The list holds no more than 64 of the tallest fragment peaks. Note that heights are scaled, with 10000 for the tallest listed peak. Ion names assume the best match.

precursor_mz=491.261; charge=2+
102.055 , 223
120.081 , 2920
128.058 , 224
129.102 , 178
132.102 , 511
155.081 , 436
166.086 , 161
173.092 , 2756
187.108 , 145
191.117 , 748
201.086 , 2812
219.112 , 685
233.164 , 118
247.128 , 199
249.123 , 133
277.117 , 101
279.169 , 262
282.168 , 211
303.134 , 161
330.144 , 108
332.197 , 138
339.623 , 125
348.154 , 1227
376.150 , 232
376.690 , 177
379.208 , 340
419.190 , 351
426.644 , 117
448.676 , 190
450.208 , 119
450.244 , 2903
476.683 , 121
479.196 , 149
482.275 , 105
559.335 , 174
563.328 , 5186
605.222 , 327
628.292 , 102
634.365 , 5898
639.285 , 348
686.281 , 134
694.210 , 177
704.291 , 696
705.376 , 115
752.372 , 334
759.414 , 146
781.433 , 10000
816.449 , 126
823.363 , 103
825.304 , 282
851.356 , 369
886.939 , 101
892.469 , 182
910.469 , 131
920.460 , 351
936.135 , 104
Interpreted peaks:
102.055 → Imm-E
120.081 → Imm-F
166.086 → y1
173.092 → a2
191.117 → internal FA-CO
201.086 → b2
219.112 → internal FA
249.123 → internal EF-CO
277.117 → internal EF
282.168 → y5++
330.144 → b3-H2O
332.197 → internal FAL
348.154 → b3
379.208 → y3
419.190 → b4
450.244 → y4
563.328 → y5
634.365 → y6
759.414 → b7
781.433 → y7
892.469 → y8-H2O
910.469 → y8
Top candidate: AEFALARGF (0.99)
Formula: C46H68N12O12
Calculated monoisotopic mass: 980.5080 Da
Backbone bonds with an ion: 8 of 8
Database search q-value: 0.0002
Organism: Homo sapiens
Neutral mass: 980.507 Da

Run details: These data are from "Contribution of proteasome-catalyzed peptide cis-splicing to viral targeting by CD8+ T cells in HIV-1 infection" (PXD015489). In terms of species, the sample is from Homo sapiens. Conditions of this sample: strain: C8166; material: T cell line cells; treatment: HIV-1 IIIB infection; extract: HLA class I-bound peptides (W6/32 immunoprecipitation). Measurement was carried out with no protease digestion. Note that the instrument was Orbitrap Fusion Lumos.